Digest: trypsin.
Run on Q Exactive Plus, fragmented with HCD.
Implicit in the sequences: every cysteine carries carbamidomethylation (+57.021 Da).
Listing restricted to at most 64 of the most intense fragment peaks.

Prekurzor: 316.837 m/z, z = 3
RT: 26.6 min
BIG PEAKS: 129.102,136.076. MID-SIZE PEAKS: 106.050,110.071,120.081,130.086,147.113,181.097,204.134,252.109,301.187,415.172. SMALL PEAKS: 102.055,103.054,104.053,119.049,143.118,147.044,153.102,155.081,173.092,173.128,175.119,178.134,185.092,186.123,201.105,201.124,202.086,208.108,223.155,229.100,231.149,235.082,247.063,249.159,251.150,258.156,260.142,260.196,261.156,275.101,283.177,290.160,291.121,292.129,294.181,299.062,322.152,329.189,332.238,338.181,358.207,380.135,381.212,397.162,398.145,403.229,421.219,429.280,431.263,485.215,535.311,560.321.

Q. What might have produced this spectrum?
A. YQPMKPGK (0.99)

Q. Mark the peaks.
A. 136.076 is imm. Y | 129.102 is y1-H2O | 301.187 is y3 | 147.113 is y1 | 130.086 is y1-NH3 | 204.134 is y2 | 292.129 is b2 | 283.177 is y3-H2O | 186.123 is y2-H2O | 429.280 is y4 | 560.321 is y5 | 329.189 is y6++ | 275.101 is b2-NH3 | 104.053 is imm. M

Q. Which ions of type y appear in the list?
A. y1, y2, y3, y4, y5 and y6.

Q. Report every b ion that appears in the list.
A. b2.